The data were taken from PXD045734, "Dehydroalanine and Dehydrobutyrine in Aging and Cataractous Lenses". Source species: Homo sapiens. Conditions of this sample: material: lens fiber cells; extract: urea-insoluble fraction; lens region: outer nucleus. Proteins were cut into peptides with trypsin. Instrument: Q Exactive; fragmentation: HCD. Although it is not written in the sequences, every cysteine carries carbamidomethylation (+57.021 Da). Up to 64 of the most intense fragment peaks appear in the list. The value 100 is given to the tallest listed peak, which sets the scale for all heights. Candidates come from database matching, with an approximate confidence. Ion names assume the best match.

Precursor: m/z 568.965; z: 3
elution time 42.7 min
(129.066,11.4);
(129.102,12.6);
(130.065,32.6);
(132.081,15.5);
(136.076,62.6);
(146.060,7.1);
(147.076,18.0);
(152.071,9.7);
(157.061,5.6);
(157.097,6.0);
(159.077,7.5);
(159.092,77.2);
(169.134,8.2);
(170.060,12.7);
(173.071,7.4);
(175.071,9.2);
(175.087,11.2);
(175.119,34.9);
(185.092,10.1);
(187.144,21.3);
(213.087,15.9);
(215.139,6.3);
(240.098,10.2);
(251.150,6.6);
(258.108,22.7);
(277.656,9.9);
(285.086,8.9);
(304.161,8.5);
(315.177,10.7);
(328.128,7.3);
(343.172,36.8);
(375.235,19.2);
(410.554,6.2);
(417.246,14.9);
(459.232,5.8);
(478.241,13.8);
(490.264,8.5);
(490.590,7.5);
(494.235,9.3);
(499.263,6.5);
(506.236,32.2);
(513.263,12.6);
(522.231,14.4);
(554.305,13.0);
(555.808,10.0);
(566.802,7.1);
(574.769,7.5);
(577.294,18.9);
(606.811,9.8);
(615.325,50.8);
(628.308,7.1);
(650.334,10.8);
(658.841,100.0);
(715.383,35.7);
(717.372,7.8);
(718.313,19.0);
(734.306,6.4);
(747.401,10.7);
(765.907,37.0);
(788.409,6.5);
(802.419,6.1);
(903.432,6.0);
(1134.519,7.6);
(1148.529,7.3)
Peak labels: 136.076 = imm Y; 147.076 = a2; 157.061 = b2-H2O; 175.071 = b2; 175.119 = y1; 258.108 = b3-H2O; 566.802 = y8²⁺; 606.811 = y9-NH3²⁺; 615.325 = y9²⁺; 650.334 = y10-NH3²⁺; 658.841 = y10²⁺; 715.383 = y11²⁺; 765.907 = y12²⁺
Ranked matches:
1. SSTISPYYRQSLFR	high
Formula: C77H117N21O23 | Bonds covered: 6 of 13 | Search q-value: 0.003 | Species: Homo sapiens | Specificity: one end was not made by the enzyme